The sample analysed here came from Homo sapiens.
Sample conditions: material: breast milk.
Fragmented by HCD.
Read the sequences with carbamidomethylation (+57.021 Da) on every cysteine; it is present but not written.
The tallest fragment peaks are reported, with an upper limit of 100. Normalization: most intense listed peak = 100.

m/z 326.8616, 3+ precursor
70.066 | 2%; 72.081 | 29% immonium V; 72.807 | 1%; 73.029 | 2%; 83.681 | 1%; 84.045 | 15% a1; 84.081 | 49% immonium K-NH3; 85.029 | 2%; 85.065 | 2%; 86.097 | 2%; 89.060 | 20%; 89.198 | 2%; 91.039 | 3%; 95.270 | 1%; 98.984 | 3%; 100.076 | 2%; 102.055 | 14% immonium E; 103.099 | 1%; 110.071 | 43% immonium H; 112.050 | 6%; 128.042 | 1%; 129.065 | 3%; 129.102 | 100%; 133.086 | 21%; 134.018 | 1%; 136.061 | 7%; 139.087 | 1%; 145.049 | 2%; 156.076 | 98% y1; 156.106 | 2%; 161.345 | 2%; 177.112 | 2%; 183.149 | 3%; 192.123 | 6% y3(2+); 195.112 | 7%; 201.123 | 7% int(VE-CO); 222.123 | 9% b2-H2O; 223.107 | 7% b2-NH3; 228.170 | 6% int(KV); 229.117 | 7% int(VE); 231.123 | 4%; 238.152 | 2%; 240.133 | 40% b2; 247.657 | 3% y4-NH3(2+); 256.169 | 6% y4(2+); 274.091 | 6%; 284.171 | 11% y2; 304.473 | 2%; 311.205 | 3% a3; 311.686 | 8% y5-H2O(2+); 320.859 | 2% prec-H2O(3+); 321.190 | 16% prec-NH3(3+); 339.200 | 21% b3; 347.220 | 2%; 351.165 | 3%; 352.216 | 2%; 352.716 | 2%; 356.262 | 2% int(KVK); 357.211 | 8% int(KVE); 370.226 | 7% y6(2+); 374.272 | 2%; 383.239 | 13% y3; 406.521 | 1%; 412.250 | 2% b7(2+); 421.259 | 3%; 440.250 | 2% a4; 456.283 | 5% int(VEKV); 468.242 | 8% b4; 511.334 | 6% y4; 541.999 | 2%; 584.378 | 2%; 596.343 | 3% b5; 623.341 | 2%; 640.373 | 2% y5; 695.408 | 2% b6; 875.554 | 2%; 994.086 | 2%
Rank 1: [Gln->pyro-Glu]-QKVEKVKH, probability 0.99
Modifications: cyclisation to pyroglutamate on the N-terminus | Molecular formula: C44H75N13O12 | Error: -2.9 ppm | From protein: Beta-casein (CSN2, P05814) | Residues: 34-41 | Species: Homo sapiens | Precursor neutral mass: 977.563 Da